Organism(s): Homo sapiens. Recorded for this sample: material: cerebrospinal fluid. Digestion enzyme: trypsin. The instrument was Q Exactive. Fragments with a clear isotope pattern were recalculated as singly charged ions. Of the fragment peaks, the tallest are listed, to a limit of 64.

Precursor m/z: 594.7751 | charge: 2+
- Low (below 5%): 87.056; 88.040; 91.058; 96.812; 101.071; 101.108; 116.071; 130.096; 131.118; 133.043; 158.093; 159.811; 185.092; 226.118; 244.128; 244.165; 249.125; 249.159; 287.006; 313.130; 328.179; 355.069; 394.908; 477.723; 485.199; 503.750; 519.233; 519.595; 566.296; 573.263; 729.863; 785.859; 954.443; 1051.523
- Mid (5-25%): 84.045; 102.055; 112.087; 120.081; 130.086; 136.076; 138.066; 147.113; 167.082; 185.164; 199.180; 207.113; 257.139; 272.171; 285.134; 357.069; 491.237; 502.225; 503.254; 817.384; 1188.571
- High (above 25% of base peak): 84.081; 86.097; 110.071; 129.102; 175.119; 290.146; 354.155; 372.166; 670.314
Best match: SFHFPAPDDR
Reliability: 99%
Alternative assignments: -
Modified residues: none | Monoisotopic mass: 1187.5360 Da | Intensity explained: 61% | Bonds covered: 7 of 9 | Species: Homo sapiens
Explained peaks: 175.119: y1 +R, 290.146: y2 +D, 502.225: y4 +PD, 573.263: y5 +A, 670.314: y6 +P, 817.384: y7 +F, 954.443: y8 +H, 477.723: y8^2, 372.166: b3 +SFH, 519.233: b4 +F, 158.093: y1-NH3, 485.199: y4-NH3, 354.155: b3-H2O, 207.113: a2, 491.237: a4, 257.139: int(FH-CO), 285.134: int(FH), 88.040: immonium D, 110.071: immonium H, 112.087: immonium R-NH3, 120.081: immonium F